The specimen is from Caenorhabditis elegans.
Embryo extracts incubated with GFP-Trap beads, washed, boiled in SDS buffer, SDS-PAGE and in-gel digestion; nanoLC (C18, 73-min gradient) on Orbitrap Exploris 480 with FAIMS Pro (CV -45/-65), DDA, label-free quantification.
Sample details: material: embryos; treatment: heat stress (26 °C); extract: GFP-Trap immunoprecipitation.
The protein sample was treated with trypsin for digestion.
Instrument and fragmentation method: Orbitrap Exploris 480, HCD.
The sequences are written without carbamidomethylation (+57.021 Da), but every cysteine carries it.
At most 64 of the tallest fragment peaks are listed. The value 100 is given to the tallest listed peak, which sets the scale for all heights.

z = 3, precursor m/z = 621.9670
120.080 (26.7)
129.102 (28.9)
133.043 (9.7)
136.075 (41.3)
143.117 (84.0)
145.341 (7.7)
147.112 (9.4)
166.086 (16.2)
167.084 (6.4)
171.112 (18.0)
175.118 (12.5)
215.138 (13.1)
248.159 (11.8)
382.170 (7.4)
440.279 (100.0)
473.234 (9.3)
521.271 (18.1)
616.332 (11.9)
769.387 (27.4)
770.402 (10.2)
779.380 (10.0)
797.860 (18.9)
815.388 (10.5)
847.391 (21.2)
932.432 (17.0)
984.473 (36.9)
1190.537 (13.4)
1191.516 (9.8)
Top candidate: GIVM(+15.99)EKEEYFTCITK (0.99)
Molecular formula: C82H130N18O27S2 | Calculated mass: 1862.8794 Da | Mass error: -0.1 ppm | From protein: DnaJ homolog subfamily C member 2 (dnj-11, Q94216) | Residues: 137-151 | Species: Caenorhabditis elegans | Neutral mass: 1862.879 Da | Residues the ladder does not order: G1-I2, M4-K6, F10-T11, C12-I13
Ion assignments: 143.12 a2, 136.08 imm Y, 129.10 y1-H2O, 769.39 y6, 120.08 imm F, 847.39 y13^2, 797.86 y12^2, 521.27 y4, 171.11 b2, 932.43 b8, 1190.54 y9, 215.14 IT internal, 248.16 y2, 815.39 y13-CH4SO^2, 133.04 imm C(cam), 147.11 y1